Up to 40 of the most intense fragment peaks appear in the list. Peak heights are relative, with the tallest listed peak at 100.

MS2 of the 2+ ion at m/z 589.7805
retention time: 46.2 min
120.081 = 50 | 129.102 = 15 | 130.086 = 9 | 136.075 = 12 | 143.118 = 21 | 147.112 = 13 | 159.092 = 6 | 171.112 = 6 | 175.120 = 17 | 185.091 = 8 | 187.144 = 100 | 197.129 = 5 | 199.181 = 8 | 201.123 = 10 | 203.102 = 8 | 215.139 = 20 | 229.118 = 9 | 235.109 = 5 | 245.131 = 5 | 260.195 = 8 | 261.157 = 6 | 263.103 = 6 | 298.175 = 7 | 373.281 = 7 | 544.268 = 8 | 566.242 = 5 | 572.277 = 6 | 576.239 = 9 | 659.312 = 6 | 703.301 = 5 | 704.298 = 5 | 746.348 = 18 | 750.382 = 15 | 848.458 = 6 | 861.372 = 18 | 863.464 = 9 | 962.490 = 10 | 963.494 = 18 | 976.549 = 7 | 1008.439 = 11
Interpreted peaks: 120.081 = imm(F), 136.075 = imm(Y), 143.118 = a2, 171.112 = b2, 175.120 = y1, 572.277 = y4, 659.312 = y5, 746.348 = y6, 861.372 = y7, 1008.439 = y8
Potential peptides:
1. GLFDSSYSFR: near certain
Molecular formula: C54H75N13O17; Monoisotopic mass: 1177.5404 Da; Precursor error: +5.1 ppm; Matched intensity: 32%; Bond coverage: 6 of 9; From protein: Lysosomal thioesterase PPT2 (PPT2, Q9UMR5); Location: 44-53; Organism: Homo sapiens; Observed mass: 1177.546 Da; Termini: one end was not made by the enzyme; Order not fixed by the main ion series: G1-L2, Y7-F9

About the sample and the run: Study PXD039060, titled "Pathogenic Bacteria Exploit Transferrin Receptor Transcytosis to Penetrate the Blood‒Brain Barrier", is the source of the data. The specimen is from Homo sapiens. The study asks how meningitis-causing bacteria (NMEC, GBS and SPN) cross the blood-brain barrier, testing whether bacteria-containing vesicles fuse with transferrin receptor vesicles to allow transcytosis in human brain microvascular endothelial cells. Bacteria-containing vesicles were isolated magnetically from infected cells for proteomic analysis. The sample: strain: HBMEC (human brain microvascular endothelial cells). Digestion of the proteins employed trypsin. Mass spectrometer: Q Exactive HF. Fragmentation method: HCD.